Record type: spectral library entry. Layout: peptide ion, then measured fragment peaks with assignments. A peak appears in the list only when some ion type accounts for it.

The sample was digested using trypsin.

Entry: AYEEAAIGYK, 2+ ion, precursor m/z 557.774
136.075 = 1000 imm(Y)
207.113 = 986 a2
235.108 = 242 b2
259.094 = 42 internal EE
265.119 = 83 internal YE-CO
293.114 = 76 internal YE
310.176 = 99 y2
330.130 = 48 internal EEA
364.152 = 35 b3
367.198 = 344 y3
401.168 = 85 internal EEAA
480.283 = 172 y4
551.318 = 138 y5
622.361 = 253 y6
733.386 = 69 y7-H2O
751.400 = 424 y7
862.429 = 156 y8-H2O
880.442 = 747 y8
1043.520 = 45 y9
Reliability: very strong, 99%

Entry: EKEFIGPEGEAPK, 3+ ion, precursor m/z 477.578
102.055 = 197 a1
120.080 = 628 imm(F)
240.132 = 231 b2-H2O
244.161 = 647 y2
315.197 = 238 y3
369.178 = 108 b3-H2O
387.190 = 72 b3
392.697 = 129 y8^2+
501.269 = 455 y5
516.246 = 282 b4-H2O
534.262 = 135 b4
612.301 = 304 y6-H2O
630.309 = 541 y6
686.351 = 108 b6-H2O
704.371 = 92 b6
709.350 = 79 y7-H2O
727.364 = 1000 y7
784.384 = 366 y8
Reliability: very strong, 99%

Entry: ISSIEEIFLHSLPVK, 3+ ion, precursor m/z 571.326
102.055 = 49 imm(E)
110.071 = 57 imm(H)
120.081 = 75 imm(F)
130.086 = 134 y1-NH3
169.134 = 92 internal PV-CO
173.128 = 1000 a2
183.113 = 112 b2-H2O
197.128 = 93 internal PV
201.123 = 476 b2
215.139 = 89 internal IE-CO
231.097 = 39 internal EE-CO
241.082 = 50 internal EE-H2O
243.134 = 124 internal IE
246.182 = 35 y2
259.093 = 203 internal EE
270.145 = 327 b3-H2O
288.156 = 64 b3
325.225 = 28 y3-H2O
330.167 = 72 internal SIE
338.183 = 46 internal LHS
343.234 = 521 y3
372.178 = 176 internal IEE
397.247 = 40 y7^2+
417.198 = 72 internal SSIE
456.318 = 88 y4
459.209 = 129 internal SIEE
543.347 = 210 y5
680.409 = 471 y6
793.493 = 343 y7
940.562 = 648 y8
1053.647 = 345 y9
1165.652 = 64 y10-NH3
1182.691 = 403 y10
1238.649 = 104 b11-H2O
1293.721 = 183 y11-H2O
1311.732 = 345 y11
1424.822 = 142 y12
1598.888 = 195 y14
Reliability: very strong, 99%

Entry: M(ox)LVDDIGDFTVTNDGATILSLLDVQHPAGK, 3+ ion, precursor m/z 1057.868
110.071 = 158 imm(H)
120.080 = 187 imm(F)
187.108 = 139 y2-NH3
233.132 = 434 a2
261.130 = 438 b2
328.187 = 143 internal LVD
343.162 = 1000 internal DVQ
360.196 = 514 b3
372.225 = 418 y4
509.290 = 162 y5
590.247 = 341 b5
675.339 = 159 a6
703.332 = 228 b6
736.412 = 238 y7
851.439 = 398 y8
964.521 = 436 y9
1060.576 = 155 y10-NH3
1075.580 = 273 y21^2+
1077.606 = 173 y10
1164.637 = 786 y11
1277.723 = 595 y12
1491.850 = 236 y14
1503.791 = 227 y29-H2O^2+
1950.011 = 255 y19
2469.256 = 822 y24
Reliability: very strong, 99%